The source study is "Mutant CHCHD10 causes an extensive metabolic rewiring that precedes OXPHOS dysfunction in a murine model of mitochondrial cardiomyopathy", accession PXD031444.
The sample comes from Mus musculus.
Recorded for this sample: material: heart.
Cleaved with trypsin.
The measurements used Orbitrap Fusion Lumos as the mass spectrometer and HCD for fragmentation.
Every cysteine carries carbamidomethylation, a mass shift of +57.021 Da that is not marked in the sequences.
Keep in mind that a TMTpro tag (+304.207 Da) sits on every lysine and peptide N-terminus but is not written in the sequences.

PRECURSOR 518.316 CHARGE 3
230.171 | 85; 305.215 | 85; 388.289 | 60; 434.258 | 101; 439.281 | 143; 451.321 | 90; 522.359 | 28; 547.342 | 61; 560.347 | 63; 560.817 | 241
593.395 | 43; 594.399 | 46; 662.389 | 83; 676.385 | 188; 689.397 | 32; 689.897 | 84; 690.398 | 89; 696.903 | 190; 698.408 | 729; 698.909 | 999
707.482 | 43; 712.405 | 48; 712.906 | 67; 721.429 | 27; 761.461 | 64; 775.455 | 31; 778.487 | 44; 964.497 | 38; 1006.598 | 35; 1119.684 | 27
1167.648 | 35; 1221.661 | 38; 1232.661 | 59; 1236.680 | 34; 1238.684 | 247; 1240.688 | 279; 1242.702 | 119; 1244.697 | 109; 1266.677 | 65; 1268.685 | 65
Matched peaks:
451.321	y1
778.487	y5
439.281	y6^2+
1006.598	y7
1119.684	y8
560.347	y8^2+
434.258	b1
547.342	b2
676.385	b3
775.455	b4
761.461	y5-17
305.215	cleaved tag
Interpretation: EIEVGGGRK
Conf.: 99%
PTMs: only the fixed ones | Formula: C55[13C]14H119N15[15N]4O20 | Calculated mass: 1551.9230 Da | Bonds covered: 5 of 8 | Protein's organism: Mus musculus | Order taken from the database: G5-R8